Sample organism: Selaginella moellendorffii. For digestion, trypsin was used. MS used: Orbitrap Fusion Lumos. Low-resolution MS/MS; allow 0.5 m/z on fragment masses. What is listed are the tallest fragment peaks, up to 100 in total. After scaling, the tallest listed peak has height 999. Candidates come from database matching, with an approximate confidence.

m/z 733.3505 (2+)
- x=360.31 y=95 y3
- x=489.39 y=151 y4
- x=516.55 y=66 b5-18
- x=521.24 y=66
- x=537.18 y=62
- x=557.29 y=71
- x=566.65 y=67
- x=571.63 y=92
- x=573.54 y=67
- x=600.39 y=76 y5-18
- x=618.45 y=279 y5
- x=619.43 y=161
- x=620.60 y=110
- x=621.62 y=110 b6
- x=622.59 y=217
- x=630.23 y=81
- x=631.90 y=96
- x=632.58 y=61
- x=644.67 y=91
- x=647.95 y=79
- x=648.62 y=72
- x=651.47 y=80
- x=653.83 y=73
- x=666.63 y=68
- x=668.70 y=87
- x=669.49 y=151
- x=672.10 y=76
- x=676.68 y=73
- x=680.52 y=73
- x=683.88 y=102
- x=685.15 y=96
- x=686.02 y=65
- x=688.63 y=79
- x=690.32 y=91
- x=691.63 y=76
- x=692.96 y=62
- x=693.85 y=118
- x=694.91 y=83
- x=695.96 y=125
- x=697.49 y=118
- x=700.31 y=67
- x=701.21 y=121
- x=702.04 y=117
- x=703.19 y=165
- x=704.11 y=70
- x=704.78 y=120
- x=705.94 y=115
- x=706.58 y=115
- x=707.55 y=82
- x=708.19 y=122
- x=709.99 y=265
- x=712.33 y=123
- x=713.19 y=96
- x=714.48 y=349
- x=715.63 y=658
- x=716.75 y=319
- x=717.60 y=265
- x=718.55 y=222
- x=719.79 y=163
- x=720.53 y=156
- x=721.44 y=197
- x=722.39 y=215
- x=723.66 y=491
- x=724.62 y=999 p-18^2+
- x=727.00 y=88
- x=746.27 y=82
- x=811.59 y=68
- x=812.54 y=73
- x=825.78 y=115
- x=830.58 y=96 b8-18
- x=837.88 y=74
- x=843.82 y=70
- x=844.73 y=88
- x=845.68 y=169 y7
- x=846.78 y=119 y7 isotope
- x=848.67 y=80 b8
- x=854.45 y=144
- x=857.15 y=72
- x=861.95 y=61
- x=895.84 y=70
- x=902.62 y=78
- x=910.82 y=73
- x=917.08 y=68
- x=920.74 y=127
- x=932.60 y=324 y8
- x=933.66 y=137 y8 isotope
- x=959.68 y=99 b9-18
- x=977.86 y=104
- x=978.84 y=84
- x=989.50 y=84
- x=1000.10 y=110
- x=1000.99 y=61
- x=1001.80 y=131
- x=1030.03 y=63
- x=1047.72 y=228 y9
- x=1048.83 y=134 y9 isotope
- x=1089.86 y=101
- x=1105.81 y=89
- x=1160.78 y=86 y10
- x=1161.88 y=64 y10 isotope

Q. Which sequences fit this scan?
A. FGTLDSQVEEANR (prob. 0.99)

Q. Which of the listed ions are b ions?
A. b6 and b8.

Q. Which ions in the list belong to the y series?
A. y3, y4, y5, y7, y8, y9 and y10.

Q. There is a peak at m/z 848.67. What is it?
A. The signal at m/z 848.67 corresponds to b8, namely the first 8 residues (FGTLDSQV), charge 1+.